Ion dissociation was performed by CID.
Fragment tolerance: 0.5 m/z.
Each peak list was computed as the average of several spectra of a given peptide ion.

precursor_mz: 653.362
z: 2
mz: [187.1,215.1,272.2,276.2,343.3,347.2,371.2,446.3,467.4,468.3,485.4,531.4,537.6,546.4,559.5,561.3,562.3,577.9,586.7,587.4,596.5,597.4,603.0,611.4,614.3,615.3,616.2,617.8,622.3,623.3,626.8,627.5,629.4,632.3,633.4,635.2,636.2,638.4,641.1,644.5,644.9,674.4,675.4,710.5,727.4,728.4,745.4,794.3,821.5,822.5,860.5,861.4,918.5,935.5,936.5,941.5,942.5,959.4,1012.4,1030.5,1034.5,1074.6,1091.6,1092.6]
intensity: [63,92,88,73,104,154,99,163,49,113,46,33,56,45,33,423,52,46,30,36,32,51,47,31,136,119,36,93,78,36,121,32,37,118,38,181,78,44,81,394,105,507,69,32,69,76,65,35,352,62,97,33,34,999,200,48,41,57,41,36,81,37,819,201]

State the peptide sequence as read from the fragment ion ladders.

The precursor at m/z 653.362, charge 2+, has a neutral mass of 1304.709 Da.

y ladder, starting at 19.018 for water plus a proton, read from the C-terminus:
y2 276.2: +257.2 = perhaps A + W, or E + K/Q, or R + T (order unknown)
y3 347.2: +71.0 = A
y4 446.3: +99.1 = V
y5 561.3: +115.0 = D
y6 674.4: +113.1 = L/I
y7 821.5: +147.1 = F
y8 935.5: +114.0 = N
y9 1034.5: +99.0 = V
y10 1091.6: +57.1 = G
Taking the last y ion from MH+ leaves 214.1 = perhaps D + V, or L/I + T (order unknown)

b ions, from the N-terminus, starting at a proton (1.007):
b2 215.1: +214.1 = perhaps D + V, or L/I + T (order unknown)
b3 272.2: +57.1 = G
b4 371.2: +99.0 = V
b5 485.4: +114.2 = N
b6 632.3: +146.9 = F
b7 745.4: +113.1 = L/I
b8 860.5: +115.1 = D
b9 959.4: +98.9 = V
b10 1030.5: +71.1 = A
From the last b ion to the whole peptide (MH+ - H2O): 257.2 = perhaps A + W, or E + K/Q, or R + T (order unknown)

These singly charged ions give only part of the sequence: <214.1>GVNFLDVA<257.2>. Leu and Ile weigh the same, so both are written L.

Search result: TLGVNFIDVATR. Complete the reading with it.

TL weighs 214.132, for the gap of 214.1.
TR weighs 257.149, for the gap of 257.2.
Total: 1304.709 Da calculated, 1304.709 Da from the precursor.

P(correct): 0.99
Peak annotations:
y2	276.2
y3	347.2
y4	446.3
y5	561.3
y6	674.4
y7	821.5
y8	935.5
y9	1034.5
y10	1091.6
y10²⁺	546.4
y11²⁺	603.0
b2	215.1
b3	272.2
b4	371.2
b5	485.4
b6	632.3
b7	745.4
b8	860.5
b9	959.4
b10	1030.5
y8-NH3	918.5
y10-NH3	1074.6
b5-H2O	467.4
b5-NH3	468.3
b6-H2O	614.3
b7-H2O	727.4
b7-NH3	728.4
b9-H2O	941.5
a2	187.1
a4	343.3
p-H2O²⁺	644.5
y5 13C	562.3
b6 13C	633.4
y6 13C	675.4
y7 13C	822.5
b8 13C	861.4
y8 13C	936.5
y10 13C	1092.6